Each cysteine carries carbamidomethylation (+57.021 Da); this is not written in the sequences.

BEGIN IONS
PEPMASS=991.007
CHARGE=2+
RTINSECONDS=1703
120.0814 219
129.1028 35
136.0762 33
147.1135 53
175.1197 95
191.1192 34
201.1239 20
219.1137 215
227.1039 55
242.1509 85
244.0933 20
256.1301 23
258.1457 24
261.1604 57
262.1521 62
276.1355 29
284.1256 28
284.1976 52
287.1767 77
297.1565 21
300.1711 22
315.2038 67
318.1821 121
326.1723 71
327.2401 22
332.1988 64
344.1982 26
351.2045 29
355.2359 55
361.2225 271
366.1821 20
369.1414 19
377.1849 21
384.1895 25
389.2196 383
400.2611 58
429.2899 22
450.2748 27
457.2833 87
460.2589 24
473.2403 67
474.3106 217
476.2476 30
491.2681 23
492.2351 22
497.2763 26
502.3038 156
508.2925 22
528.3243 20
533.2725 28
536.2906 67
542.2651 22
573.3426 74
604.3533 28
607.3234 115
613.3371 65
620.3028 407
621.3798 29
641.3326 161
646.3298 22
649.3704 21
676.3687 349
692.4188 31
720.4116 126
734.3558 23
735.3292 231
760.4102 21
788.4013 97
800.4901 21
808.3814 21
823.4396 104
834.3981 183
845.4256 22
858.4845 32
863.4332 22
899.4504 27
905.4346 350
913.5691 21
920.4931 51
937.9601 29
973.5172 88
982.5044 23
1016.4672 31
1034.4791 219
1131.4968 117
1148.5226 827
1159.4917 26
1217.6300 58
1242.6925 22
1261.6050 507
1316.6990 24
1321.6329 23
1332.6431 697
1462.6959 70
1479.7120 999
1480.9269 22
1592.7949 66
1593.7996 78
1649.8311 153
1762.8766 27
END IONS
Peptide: FALGIFAINEAVDSGDVSR
Confidence: 99%
Lower-ranked matches: -
PTMs: none
Cleavages seen: 17 of 18
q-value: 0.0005
Precursor neutral mass: 1979.999 Da
Order taken from the database: F1-A2
Matched peaks: 1479.71 [y14]; 1148.52 [y11]; 1332.64 [y13]; 1261.61 [y12]; 620.30 [y6]; 389.22 [b4]; 905.43 [y9]; 361.22 [y3]; 735.33 [y7]; 1034.48 [y10]; 120.08 [immonium F]; 474.31 [a5]; 219.11 [b2]; 834.40 [y8]; 502.30 [b5]; 1649.83 [y16]; 720.41 [b7]; 318.18 [int(GIF)]; 1131.50 [y11-NH3]; 175.12 [y1]; 242.15 [int(ALG)]; 1593.80 [y15 13C]; 1462.70 [y14-NH3]; 1592.79 [y15]; 332.20 [b3]; 262.15 [y2]; 261.16 [int(IF)]; 355.24 [int(ALGI)]; 284.20 [int(LGI)]; 191.12 [a2]; 692.42 [a7]; 1016.47 [y10-H2O]; 476.25 [y4]; 621.38 [a6]; 533.27 [y5]; 344.20 [y3-NH3]; 649.37 [b6]; 244.09 [int(NE)]

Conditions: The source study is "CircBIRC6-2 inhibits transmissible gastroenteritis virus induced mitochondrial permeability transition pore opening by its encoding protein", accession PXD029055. In terms of species, the sample is from Sus scrofa domesticus. Sample conditions: strain: IPEC-J2; material: cells; genotype: overexpression of Flag-BIRC6-236aa; treatment: TGEV infection; dose: 1 MOI; time: 12 h after infection; extract: anti-Flag immunoprecipitate. The peptides come from proteins digested with trypsin. The instrument in this experiment was Orbitrap Fusion Lumos; ions were fragmented by HCD.